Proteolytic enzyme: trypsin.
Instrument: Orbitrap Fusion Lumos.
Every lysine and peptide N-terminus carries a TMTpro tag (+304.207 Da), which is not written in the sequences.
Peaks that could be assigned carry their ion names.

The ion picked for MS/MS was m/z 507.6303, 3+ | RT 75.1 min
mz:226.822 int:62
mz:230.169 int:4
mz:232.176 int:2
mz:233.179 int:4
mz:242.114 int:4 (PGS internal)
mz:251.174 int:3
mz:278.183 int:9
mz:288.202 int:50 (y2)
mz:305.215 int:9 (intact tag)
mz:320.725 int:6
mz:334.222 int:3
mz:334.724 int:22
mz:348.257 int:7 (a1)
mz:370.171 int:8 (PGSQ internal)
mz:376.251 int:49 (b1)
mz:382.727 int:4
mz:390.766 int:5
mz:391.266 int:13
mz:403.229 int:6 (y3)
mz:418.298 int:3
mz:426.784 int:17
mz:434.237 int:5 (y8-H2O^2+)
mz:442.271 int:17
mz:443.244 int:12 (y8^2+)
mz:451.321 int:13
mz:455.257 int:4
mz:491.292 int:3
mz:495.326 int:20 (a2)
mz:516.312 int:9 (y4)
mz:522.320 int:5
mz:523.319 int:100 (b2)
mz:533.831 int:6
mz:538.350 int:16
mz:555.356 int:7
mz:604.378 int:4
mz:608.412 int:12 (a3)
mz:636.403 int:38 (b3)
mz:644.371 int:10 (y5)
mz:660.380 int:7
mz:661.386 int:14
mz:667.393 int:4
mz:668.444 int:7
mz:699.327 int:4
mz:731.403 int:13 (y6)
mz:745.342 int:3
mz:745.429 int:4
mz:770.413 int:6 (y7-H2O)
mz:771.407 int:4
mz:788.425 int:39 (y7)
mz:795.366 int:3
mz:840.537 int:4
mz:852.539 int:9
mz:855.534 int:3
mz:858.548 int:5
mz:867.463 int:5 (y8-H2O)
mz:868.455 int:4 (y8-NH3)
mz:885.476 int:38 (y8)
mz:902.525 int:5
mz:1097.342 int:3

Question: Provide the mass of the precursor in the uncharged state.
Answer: Applying (m/z − 1.00728) × 3 yields 1519.869 Da.

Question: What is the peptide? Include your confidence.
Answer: AFLPGSQIDLR (0.99)

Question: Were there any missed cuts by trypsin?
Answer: No.

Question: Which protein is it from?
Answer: Small ribosomal subunit protein bS1 (rpsA, Q6MP05), residues 162 to 172.

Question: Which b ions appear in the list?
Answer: b1, b2 and b3.

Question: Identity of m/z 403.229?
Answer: At m/z 403.229: y3, corresponding to the last 3 residues (DLR), charge 1+.